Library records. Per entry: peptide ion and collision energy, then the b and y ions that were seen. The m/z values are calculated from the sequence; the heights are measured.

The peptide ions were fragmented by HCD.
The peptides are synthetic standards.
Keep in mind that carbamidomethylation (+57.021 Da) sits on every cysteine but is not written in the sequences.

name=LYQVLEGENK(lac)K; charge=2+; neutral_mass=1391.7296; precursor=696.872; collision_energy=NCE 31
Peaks
    147.1128/13 <y1>
    277.1547/39 <b2>
    347.2289/13 <y2>
    405.2133/60 <b3>
    445.2349/2 <y7(2+)>
    461.2718/18 <y3>
    504.2816/26 <b4>
    647.3359/48 <y5>
    746.4083/2 <b6>
    776.3785/71 <y6>
    803.4298/2 <b7>
    889.4625/100 <y7>
    988.5309/62 <y8>
    1046.5153/8 <b9>
    1116.5895/28 <y9>
    1279.6528/1 <y10>

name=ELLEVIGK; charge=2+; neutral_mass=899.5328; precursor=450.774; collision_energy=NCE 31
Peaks
    147.1128/51 <y1>
    204.1343/100 <y2>
    243.1339/60 <b2>
    317.2183/66 <y3>
    329.7103/12 <y6(2+)>
    356.2180/3 <b3>
    386.2524/2 <y7(2+)>
    416.2867/68 <y4>
    485.2606/4 <b4>
    545.3293/72 <y5>
    658.4134/71 <y6>
    697.4131/1 <b6>
    754.4345/1 <b7>
    771.4974/5 <y7>

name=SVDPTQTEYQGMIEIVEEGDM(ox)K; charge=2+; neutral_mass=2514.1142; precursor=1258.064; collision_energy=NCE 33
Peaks
    147.1128/21 <y1>
    294.1482/74 <y2>
    466.1966/90 <y4>
    595.2392/83 <y5>
    724.2818/95 <y6>
    823.3502/100 <y7>
    936.4343/85 <y8>
    1021.4473/38 <b9>
    1065.4769/71 <y9>
    1178.5609/29 <y10>
    1366.6229/72 <y12>
    1657.7448/40 <y14>

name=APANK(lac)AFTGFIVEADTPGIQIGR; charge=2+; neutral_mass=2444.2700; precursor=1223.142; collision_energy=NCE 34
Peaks
    169.0972/18 <b2>
    175.1190/12 <y1>
    232.1404/12 <y2>
    240.1343/8 <b3>
    345.2245/9 <y3>
    354.1772/23 <b4>
    473.2831/16 <y4>
    554.2933/47 <b5>
    586.3671/3 <y5>
    625.3304/19 <b6>
    643.3886/5 <y6>
    740.4413/49 <y7>
    772.3988/8 <b7>
    841.4890/100 <y8>
    873.4465/2 <b8>
    930.4623/4 <b18(2+)>
    930.4680/4 <b9>
    956.5160/17 <y9>
    1027.5531/29 <y10>
    1077.5364/6 <b10>
    1103.5787/1 <y20(2+)>
    1156.5957/30 <y11>
    1190.6205/4 <b11>
    1255.6641/45 <y12>
    1289.6888/2 <b12>
    1368.7482/30 <y13>
    1515.8165/14 <y14>
    1572.8380/43 <y15>
    1673.8857/35 <y16>
    1820.9541/24 <y17>
    1891.9912/20 <y18>

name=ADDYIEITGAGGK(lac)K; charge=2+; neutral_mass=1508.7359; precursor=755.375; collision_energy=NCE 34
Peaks
    147.1128/13 <y1>
    187.0713/19 <b2>
    302.0983/100 <b3>
    347.2289/15 <y2>
    404.2504/15 <y3>
    461.2718/36 <y4>
    465.1616/26 <b4>
    532.3090/16 <y5>
    578.2457/4 <b5>
    589.3304/60 <y6>
    690.3781/76 <y7>
    707.2883/5 <b6>
    803.4622/46 <y8>
    932.5048/91 <y9>
    1045.5887/35 <y10>
    1208.6521/4 <y11>
    1323.6791/3 <y12>

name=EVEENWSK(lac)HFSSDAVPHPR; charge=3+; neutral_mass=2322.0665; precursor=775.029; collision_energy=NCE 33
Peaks
    175.1190/18 <y1>
    229.1183/21 <b2>
    253.6453/7 <y4(2+)>
    272.1717/18 <y2>
    303.1795/4 <y5(2+)>
    409.2306/4 <y3>
    506.2834/100 <y4>
    605.3518/10 <y5>
    625.3073/20 <y11(2+)>
    676.3889/31 <y6>
    725.3653/5 <y12(2+)>
    768.8813/17 <y13(2+)>
    791.4158/12 <y7>
    861.9210/18 <y14(2+)>
    878.4479/15 <y8>
    918.9424/20 <y15(2+)>
    965.4799/34 <y9>
    983.4637/15 <y16(2+)>
    1047.9850/19 <y17(2+)>
    1112.5483/32 <y10>
    1249.6073/26 <y11>

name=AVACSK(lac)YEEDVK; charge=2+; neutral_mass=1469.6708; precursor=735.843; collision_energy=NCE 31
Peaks
    147.1128/56 <y1>
    171.1128/100 <b2>
    242.1499/28 <b3>
    246.1812/40 <y2>
    361.2082/20 <y3>
    490.2508/31 <y4>
    491.7400/3 <y7(2+)>
    535.2560/4 <y8(2+)>
    555.7422/1 <b9(2+)>
    619.2933/29 <y5>
    782.3567/39 <y6>
    981.4346/2 <b8>
    982.4728/28 <y7>
    1069.5048/57 <y8>
    1110.4772/1 <b9>
    1300.5725/1 <y10>